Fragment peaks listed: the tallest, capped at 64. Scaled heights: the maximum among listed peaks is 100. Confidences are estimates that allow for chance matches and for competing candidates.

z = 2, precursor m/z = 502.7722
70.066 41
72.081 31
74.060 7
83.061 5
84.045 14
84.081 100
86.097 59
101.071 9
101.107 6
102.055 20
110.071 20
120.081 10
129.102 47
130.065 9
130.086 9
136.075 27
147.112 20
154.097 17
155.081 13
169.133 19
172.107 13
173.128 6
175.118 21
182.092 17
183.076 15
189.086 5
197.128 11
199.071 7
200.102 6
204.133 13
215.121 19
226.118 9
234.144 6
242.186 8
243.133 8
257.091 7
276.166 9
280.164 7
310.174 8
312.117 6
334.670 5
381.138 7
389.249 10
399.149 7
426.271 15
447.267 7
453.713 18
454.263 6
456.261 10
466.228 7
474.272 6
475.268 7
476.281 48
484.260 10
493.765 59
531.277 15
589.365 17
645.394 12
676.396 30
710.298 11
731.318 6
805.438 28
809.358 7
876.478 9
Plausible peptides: {"QAESLSLTR": 0.99}
Theoretical neutral mass: 1003.5298 Da
Precursor error: +0.0 ppm
Backbone bonds with an ion: 8 of 8
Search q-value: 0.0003
From protein: Pericentriolar material 1 protein (Pcm1, Q9R0L6)
Residues: 367-375
Organism: Mus musculus
Residues the ladder does not order: none
Peak assignments:
imm(T)	74.06
imm(E-H2O)	84.05
imm(L/I)	86.10
a1+	101.07
imm(E)	102.06
a2+	172.11
y1+	175.12
b2-H2O+	182.09
b2-NH3+	183.08
b2+	200.10
y2+	276.17
b3-NH3+	312.12
y3+	389.25
b4-NH3+	399.15
y4+	476.28
parent-H2O++	493.77
y5+	589.37
y6+	676.40
y7+	805.44
y8+	876.48

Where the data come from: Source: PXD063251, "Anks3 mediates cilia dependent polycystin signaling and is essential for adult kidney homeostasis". Sample origin: Mus musculus. Sample details: strain: Pkd1 flox/flox; Pax8rtTA; TetOCre; material: primary kidney cell culture; extract: anti-Anks3 immunoprecipitate, 75 kDa gel band. Digestion: trypsin. Instrument | Q Exactive Plus.